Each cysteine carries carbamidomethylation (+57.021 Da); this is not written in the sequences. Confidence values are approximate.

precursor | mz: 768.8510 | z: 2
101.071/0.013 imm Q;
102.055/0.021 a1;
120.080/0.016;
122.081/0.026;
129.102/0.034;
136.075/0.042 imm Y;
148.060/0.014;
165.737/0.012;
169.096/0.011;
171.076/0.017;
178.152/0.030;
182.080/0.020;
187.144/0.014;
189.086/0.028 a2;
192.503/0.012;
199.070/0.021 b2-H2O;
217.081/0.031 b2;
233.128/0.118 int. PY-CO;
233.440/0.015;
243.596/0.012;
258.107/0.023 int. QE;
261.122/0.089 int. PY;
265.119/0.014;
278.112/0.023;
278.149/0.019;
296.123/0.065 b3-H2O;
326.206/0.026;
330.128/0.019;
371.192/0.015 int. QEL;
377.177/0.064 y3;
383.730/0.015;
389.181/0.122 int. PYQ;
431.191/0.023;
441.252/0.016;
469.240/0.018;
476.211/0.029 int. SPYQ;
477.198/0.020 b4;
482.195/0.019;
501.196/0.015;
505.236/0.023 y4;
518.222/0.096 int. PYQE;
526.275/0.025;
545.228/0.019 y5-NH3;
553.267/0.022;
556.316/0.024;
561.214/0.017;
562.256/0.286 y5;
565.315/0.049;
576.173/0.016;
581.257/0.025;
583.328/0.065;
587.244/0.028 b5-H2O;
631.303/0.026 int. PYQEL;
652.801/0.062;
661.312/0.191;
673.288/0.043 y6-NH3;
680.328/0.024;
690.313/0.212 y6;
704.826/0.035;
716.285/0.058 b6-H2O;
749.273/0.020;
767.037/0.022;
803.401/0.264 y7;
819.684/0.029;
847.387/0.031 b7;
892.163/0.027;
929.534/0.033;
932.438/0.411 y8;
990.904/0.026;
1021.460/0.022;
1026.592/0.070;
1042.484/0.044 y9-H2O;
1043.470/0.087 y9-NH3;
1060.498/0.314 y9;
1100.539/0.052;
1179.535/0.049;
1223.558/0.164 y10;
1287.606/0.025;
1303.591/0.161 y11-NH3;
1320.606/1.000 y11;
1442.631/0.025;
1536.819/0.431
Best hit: ESPYQELQGQRSD (secure)
PTMs: none
Calculated monoisotopic mass: 1535.6852 Da
Precursor mass error: +1.5 ppm
Explained intensity: 69%
Backbone bonds with an ion: 9 of 12
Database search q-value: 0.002
Neutral mass: 1535.687 Da
Residues the ladder does not order: E1-S2, R11-D13

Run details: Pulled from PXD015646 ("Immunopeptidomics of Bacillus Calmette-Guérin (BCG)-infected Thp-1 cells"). The study looks for mycobacterial peptides presented by HLA molecules on THP-1 macrophages infected with BCG, to find new tuberculosis vaccine antigens. HLA class I (W6/32) peptides were eluted from infected cells under several conditions (live or heat-killed BCG, with or without IFN-gamma plus anti-IL10, harvested at 1 or 7 days). Each sample was split into two HPLC fraction pools. There was no protease digestion in this experiment. The experiment used Orbitrap Fusion Lumos as its mass spectrometer.